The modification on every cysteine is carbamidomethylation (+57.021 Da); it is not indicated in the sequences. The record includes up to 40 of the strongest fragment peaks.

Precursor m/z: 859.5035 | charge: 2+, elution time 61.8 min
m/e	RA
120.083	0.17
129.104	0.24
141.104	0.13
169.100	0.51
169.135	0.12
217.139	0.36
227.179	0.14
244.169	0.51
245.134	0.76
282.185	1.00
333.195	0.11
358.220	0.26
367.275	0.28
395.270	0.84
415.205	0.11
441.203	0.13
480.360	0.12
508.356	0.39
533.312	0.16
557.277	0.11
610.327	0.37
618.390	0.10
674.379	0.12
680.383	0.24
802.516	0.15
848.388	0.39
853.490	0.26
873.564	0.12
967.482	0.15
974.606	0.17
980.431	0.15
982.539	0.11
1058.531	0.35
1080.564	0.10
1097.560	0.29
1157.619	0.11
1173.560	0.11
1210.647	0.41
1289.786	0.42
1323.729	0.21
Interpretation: PALLILDEPLNGLDPK (prob. 99%)
Mods: none; Monoisotopic mass: 1716.9662 Da; Error: +15.3 ppm; Intensity explained: 54%; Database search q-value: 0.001; Neutral mass: 1716.992 Da; Order taken from the database: P1-A2, P9-D14, P15-K16
Fragment ions: y2 244.169, y8 853.490, y9 982.539, y10 1097.560, y11 1210.647, y12 1323.729, b2 169.100, b3 282.185, b4 395.270, b5 508.356, y1-H2O 129.104, a2 141.104, a4 367.275, a5 480.360, int(LL) 227.179, int(PLNGLD) 610.327

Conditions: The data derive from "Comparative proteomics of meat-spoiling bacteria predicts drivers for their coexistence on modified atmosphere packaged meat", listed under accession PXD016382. The protein sample was treated with trypsin for digestion. The peptide ions were fragmented by HCD; the mass spectrometer was Q Exactive HF-X.